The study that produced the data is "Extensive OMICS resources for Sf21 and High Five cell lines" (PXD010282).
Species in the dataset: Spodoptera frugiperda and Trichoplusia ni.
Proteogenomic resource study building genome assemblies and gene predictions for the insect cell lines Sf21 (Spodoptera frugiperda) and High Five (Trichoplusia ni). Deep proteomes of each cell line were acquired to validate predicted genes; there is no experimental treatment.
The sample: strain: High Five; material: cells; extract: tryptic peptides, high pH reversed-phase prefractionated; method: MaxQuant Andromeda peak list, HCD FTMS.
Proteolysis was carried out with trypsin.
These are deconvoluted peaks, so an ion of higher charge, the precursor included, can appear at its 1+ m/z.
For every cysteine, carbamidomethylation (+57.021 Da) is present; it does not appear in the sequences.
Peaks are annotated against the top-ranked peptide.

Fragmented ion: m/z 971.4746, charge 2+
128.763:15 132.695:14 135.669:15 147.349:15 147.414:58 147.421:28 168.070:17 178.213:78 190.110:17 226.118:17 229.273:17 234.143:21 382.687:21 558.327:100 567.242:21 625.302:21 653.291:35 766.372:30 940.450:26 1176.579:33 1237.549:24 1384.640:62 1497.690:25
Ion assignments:
y5 558.327
b13 1384.640
b6 653.291
y11 1176.579
b7 766.372
y2 234.143
int. PQ 226.118
Putative IDs:
1) DTEVAHISDSSIEPQVSK, uncertain
Neutral mass: 1940.935 Da